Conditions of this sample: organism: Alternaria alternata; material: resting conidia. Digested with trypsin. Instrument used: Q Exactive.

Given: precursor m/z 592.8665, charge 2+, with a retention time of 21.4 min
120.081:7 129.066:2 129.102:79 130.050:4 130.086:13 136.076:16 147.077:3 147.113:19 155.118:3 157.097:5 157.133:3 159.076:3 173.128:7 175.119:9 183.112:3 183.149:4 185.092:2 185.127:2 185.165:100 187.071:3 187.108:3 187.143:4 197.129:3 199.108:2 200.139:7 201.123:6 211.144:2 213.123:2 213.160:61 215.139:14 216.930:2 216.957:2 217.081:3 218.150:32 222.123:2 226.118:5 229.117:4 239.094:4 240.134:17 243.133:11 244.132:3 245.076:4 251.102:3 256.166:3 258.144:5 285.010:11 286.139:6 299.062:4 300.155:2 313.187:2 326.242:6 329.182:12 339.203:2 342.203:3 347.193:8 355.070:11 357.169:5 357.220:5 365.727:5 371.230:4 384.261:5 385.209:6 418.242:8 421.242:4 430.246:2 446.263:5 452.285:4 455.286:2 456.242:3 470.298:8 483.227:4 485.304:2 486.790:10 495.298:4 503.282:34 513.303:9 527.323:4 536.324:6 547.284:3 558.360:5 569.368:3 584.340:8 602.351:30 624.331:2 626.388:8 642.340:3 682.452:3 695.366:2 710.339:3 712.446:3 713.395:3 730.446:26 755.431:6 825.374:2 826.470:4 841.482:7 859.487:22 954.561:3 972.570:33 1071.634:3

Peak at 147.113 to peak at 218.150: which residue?
Measured gap 71.037 versus residue mass 71.037: a match to alanine (A).

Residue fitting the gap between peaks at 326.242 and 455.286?
The residue mass of glutamate (E) is 129.043, which matches the gap of 129.044.

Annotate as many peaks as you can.
129.10 [y1-H2O], 130.09 [y1-NH3], 147.11 [y1], 157.10 [VG internal], 185.17 [a2], 200.14 [y2-H2O], 201.12 [y2-NH3], 213.16 [b2], 215.14 [LE-CO internal], 218.15 [y2], 229.12 [VE internal], 240.13 [EK-H2O internal], 243.13 [LE internal], 256.17 [VGV internal], 258.14 [EK internal], 286.14 [GVE internal], 300.16 [VEA internal], 326.24 [b3], 329.18 [y3-H2O], 342.20 [VLE internal], 347.19 [y3], 365.73 [y7++], 371.23 [LEK internal], 384.26 [KVGV internal], 385.21 [VGVE internal], 421.24 [y8-H2O++], 430.25 [y8++], 446.26 [y4], 455.29 [b4], 470.30 [VLEK internal], 486.79 [y9++], 503.28 [y5], 527.32 [y10-H2O++], 536.32 [y10++], 584.34 [y6-H2O], 602.35 [y6], 682.45 [b6], 730.45 [y7], 841.48 [y8-H2O], 859.49 [y8], 954.56 [y9-H2O], 972.57 [y9], 1071.63 [y10]

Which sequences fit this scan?
IVLEKVGVEAK [99%]

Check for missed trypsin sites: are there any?
1 missed: after K5.

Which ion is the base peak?
m/z 185.165 is identified as a2, representing the first 2 residues (IV), charge 1+, minus CO.